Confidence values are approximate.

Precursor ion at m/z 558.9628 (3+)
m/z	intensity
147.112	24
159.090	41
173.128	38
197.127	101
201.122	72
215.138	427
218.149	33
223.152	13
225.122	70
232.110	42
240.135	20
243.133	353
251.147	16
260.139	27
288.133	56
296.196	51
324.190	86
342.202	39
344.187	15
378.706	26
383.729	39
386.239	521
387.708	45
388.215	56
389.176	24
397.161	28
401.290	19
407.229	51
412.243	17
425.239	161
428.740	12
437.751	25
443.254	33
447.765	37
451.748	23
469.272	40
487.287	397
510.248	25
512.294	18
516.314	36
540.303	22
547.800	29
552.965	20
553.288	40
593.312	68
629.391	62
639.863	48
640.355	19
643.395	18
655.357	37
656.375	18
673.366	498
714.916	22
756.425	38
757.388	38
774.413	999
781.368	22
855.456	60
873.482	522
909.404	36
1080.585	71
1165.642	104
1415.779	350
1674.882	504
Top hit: C[+57.0215]VHLAAEAGHIDILR (prob. 0.90)
Chemical formula: C72H119N23O21S
Calculated mass: 1673.8672 Da
Backbone bonds with an ion: 10 of 14
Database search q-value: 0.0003
Stretches of unproven order: C1-V2, A6-E7, I13-R15
Annotated peaks: prec = 1674.88; y13 = 1415.78; y11 = 1165.64; y5 = 629.39; y12 2+ = 639.86; a2 = 232.11; prec-NH3 3+ = 553.29; y6 2+ = 383.73; y8 2+ = 447.77; y4 = 516.31; y10 2+ = 547.80; b3 = 397.16; b4 = 510.25; b7 = 781.37; prec-H2O 3+ = 552.97; y3 = 401.29; y7 2+ = 412.24
Probable co-eluting peptide: ELVTWTPAAK [z=2] - y1 = 147.11; y2 = 218.15; b2 = 243.13; b3 = 342.20; y4 = 386.24; y5 = 487.29; y6 = 673.37; y7 = 774.41; y8 = 873.48

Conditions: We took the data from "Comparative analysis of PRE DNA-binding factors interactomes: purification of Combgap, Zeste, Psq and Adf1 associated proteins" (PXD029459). Sample source (organism): Drosophila melanogaster. Peptides were produced with trypsin as the protease. Recorded on Orbitrap Fusion Lumos.